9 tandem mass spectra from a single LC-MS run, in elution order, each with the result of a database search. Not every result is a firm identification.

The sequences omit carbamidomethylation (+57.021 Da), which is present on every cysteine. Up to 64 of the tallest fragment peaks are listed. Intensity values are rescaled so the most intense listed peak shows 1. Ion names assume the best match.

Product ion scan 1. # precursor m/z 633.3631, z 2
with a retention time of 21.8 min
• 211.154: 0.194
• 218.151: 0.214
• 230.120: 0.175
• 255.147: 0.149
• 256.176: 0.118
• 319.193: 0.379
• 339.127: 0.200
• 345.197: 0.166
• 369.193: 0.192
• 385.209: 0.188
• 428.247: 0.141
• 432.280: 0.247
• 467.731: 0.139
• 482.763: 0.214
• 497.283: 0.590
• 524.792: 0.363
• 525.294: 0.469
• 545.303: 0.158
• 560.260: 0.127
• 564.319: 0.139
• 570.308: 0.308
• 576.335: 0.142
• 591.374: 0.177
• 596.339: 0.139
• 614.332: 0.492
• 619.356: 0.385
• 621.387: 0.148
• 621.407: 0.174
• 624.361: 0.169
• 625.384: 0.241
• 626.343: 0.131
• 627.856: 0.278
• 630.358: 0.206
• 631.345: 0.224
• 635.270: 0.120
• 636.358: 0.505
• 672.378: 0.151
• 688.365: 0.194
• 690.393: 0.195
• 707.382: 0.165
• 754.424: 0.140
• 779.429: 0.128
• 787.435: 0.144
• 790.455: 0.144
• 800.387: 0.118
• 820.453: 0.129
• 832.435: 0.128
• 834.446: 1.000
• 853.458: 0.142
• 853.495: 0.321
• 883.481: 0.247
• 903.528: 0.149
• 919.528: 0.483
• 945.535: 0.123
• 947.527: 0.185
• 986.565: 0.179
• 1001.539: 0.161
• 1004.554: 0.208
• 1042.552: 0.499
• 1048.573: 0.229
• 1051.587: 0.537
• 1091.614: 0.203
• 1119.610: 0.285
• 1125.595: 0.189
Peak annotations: none made
Leading candidate: no confident match

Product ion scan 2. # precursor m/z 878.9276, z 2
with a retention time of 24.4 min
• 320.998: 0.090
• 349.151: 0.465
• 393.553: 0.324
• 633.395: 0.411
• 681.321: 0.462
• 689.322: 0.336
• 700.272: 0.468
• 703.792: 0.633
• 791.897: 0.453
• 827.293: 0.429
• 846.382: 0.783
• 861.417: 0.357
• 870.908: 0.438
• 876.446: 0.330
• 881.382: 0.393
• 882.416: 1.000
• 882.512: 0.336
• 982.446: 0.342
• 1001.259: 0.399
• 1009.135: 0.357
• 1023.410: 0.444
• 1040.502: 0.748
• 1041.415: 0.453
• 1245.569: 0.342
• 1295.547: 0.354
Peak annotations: none made
Leading candidate: no confident match

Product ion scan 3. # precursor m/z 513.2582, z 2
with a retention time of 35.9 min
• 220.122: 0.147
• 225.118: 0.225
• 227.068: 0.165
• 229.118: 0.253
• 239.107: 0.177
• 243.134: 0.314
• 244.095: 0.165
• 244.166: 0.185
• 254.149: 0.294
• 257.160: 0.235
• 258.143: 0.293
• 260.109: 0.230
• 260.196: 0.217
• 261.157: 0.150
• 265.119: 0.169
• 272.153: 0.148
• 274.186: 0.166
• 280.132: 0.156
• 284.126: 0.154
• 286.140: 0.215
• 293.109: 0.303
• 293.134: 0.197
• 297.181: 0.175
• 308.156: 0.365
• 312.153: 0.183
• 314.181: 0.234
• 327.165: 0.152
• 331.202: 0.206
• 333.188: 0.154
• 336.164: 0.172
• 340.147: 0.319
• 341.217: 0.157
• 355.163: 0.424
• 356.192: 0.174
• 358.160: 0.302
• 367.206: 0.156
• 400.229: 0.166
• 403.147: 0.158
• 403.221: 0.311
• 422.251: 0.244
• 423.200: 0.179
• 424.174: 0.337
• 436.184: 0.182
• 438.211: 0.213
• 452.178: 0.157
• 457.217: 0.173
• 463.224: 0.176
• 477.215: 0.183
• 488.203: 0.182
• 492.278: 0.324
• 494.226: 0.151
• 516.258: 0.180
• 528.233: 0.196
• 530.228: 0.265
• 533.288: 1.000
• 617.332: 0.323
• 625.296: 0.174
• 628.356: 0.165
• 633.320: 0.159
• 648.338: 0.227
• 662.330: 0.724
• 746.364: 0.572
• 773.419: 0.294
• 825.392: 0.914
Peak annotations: none made
Leading candidate: not identified

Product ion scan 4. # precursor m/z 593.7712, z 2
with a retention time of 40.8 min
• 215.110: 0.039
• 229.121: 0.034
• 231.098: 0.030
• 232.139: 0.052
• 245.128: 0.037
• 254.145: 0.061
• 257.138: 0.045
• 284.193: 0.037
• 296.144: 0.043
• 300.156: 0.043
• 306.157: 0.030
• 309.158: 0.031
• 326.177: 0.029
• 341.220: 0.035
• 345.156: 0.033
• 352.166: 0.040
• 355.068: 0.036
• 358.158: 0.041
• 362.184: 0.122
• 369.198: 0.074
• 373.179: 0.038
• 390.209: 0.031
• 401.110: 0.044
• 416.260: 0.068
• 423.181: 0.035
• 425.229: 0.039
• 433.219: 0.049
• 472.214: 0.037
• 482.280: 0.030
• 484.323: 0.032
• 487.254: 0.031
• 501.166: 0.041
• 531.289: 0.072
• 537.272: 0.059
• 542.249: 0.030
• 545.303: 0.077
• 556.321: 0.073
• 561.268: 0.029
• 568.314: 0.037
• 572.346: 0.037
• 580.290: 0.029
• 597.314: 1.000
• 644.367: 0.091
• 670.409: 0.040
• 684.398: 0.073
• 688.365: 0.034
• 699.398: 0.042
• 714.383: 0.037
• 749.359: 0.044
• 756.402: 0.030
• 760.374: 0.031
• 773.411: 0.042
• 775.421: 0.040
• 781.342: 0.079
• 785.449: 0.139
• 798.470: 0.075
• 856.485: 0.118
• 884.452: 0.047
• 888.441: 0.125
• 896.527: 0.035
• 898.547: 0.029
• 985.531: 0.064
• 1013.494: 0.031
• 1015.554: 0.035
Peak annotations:
215.110 y2-NH3
232.139 y2
352.166 y3-NH3
369.198 y3
482.280 y4
884.452 y7
1013.494 y8
Leading candidate: [+42.0106]-MEECLLHGR
Conf.: moderate

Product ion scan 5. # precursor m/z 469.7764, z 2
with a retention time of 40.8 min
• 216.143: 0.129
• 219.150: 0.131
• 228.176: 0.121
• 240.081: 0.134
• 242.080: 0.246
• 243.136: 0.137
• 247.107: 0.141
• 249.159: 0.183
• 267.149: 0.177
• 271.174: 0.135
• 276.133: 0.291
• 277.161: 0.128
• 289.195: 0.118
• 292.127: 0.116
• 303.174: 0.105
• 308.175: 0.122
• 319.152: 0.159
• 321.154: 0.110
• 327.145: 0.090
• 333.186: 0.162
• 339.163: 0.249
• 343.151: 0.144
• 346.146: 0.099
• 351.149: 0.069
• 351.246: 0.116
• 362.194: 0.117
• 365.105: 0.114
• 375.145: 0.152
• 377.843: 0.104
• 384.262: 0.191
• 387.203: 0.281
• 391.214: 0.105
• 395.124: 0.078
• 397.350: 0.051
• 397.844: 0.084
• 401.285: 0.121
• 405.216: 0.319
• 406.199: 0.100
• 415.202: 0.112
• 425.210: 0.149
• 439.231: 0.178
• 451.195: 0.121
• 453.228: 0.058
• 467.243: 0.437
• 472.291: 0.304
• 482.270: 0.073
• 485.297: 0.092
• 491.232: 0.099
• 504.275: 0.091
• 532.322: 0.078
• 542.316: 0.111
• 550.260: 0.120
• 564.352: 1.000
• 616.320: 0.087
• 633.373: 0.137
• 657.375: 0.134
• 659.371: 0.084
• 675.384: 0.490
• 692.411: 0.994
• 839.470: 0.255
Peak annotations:
219.150 a2
271.174 y2-NH3
384.262 y3-NH3
401.285 y3
405.216 QYL internal
564.352 y4
675.384 y5-NH3
692.411 y5
839.470 y6
Leading candidate: VFQYLIR
Conf.: moderate

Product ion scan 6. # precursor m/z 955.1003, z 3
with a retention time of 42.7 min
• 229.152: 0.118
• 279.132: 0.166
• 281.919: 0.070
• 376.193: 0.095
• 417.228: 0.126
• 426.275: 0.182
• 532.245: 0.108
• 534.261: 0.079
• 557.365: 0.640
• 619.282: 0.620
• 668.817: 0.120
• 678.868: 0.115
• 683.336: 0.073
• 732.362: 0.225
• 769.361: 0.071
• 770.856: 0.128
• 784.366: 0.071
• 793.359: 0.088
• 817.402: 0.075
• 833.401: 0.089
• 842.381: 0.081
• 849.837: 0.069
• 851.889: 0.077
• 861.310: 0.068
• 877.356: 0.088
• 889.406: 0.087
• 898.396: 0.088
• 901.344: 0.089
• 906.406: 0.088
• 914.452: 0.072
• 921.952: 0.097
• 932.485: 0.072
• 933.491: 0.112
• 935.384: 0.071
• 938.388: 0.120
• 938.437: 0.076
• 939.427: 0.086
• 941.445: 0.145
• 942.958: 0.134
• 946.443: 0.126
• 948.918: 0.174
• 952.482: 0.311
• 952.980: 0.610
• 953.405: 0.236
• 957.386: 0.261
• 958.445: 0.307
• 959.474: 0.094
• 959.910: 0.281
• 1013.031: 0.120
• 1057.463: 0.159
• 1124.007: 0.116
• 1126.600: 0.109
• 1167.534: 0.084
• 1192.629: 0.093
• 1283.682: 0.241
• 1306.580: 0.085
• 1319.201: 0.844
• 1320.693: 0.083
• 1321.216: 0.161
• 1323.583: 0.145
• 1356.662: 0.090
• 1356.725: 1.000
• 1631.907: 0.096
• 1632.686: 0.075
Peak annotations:
417.228 y3
532.245 y4
619.282 y5
732.362 y6
770.856 b14^2+
898.396 y23^3+
914.452 y8-H2O
932.485 y8
957.386 b17-H2O^2+
1057.463 b19-H2O^2+
1306.580 y11-NH3
1323.583 y11
Leading candidate: VAMTHPMAVTNCNIDM[+15.9949]ESLISDQNR
Conf.: high
Explained intensity: 19%; Bond coverage: 7 of 24

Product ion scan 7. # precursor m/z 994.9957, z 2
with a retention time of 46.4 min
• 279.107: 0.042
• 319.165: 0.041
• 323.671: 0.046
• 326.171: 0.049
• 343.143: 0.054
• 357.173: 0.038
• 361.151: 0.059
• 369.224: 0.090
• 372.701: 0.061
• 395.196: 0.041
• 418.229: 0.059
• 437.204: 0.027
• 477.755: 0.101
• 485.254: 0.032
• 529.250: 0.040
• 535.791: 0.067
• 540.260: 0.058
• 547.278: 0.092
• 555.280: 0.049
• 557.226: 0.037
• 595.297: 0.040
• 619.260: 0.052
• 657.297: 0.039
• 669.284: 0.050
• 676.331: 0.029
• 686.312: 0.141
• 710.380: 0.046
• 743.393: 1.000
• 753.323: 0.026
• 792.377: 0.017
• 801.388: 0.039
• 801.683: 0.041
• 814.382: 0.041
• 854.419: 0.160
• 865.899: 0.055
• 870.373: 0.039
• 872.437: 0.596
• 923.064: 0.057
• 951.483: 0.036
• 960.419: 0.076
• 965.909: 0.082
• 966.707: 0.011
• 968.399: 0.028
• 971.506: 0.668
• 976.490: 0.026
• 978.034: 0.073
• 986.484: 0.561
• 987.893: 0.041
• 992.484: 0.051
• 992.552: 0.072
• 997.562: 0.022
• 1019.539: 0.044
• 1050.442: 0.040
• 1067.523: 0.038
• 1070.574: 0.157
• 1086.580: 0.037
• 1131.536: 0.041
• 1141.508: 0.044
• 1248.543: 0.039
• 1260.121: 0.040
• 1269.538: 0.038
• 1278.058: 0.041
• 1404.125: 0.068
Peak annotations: none made
Leading candidate: none found

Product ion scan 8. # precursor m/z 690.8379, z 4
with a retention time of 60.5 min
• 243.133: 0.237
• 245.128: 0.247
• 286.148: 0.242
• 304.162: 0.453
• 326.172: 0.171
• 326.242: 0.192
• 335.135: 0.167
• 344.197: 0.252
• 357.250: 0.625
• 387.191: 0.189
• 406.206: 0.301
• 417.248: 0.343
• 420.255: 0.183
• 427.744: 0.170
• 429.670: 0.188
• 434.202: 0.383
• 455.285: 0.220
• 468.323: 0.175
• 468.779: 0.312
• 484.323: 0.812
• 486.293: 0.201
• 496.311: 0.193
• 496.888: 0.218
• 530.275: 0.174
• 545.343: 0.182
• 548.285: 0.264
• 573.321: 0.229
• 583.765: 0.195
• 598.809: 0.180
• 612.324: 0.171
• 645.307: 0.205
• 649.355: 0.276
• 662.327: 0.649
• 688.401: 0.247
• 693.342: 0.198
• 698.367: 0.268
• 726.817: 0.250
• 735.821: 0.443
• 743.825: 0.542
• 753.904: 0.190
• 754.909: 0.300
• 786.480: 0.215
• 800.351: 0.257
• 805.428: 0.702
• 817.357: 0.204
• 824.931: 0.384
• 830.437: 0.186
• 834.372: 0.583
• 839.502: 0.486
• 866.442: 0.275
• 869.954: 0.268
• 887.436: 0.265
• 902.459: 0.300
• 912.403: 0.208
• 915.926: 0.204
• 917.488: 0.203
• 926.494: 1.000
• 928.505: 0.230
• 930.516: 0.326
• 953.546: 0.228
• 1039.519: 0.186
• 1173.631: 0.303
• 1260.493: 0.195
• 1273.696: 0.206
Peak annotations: none made
Leading candidate: no reliable match

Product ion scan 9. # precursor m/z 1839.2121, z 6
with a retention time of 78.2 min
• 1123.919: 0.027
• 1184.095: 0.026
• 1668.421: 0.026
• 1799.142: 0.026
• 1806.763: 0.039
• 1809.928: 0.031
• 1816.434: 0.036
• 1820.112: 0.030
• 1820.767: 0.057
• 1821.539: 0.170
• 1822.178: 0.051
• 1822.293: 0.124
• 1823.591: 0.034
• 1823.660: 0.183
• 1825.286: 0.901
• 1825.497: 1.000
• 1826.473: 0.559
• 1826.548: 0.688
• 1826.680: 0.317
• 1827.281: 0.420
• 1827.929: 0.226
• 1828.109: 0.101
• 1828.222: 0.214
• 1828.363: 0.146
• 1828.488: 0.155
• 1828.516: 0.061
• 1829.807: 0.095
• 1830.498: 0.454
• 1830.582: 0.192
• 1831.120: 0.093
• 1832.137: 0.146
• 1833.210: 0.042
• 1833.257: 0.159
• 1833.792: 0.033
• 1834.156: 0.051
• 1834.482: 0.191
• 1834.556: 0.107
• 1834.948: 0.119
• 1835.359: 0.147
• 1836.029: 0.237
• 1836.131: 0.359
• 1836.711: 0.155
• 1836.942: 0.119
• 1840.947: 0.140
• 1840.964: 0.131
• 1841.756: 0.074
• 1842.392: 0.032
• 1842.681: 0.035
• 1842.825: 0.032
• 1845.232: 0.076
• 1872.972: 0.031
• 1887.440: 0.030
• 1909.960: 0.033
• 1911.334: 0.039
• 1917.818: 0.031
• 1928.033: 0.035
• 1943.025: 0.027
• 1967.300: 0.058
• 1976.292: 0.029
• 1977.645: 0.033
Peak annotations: none made
Leading candidate: unassigned

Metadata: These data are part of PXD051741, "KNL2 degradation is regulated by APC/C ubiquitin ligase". The sample comes from Arabidopsis thaliana. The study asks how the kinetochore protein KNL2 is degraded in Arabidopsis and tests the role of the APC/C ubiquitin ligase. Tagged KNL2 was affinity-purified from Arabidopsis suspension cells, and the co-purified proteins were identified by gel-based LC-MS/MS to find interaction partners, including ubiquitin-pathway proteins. Digestion of the proteins employed trypsin. Tandem mass spectra were obtained on maXis.